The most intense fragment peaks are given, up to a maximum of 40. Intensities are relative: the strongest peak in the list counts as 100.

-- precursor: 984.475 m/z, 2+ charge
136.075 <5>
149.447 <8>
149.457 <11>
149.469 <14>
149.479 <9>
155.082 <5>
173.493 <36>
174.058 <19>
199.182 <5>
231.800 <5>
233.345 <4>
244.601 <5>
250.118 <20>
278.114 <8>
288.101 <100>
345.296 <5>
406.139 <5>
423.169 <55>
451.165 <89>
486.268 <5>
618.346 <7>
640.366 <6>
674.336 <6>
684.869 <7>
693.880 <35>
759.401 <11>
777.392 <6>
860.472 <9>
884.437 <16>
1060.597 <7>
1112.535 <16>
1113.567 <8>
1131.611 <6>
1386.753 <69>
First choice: [Acetyl]-MNYMPGTASLIEDIDKK [confident, 99%]
Molecular formula: C85H138N20O29S2
Theoretical neutral mass: 1966.9380 Da
Matched intensity: 73%
Bonds covered: 8 of 16
Protein match: U6 snRNA-associated Sm-like protein LSm1 (Lsm1, Q8VC85)
Protein's organism: Mus musculus
Stretches of unproven order: P5-T7, S9-L10, I11-E12, D13-K17
Peak identities: y5 at 618.346, y7 at 860.472, y9 at 1060.597, y10 at 1131.611, y13 at 1386.753, y13^2 at 693.880, y14^2 at 759.401, b1 at 174.058, b2 at 288.101, b3 at 451.165, y13-H2O^2 at 684.869, a3 at 423.169, internal PG at 155.082, internal NY-CO at 250.118, internal NY at 278.114, immonium Y at 136.075

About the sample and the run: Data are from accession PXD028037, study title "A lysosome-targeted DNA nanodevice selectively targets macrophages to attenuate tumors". Species: Mus musculus. Proteolytic enzyme: trypsin. Spectra were recorded on Orbitrap Fusion Lumos using HCD fragmentation.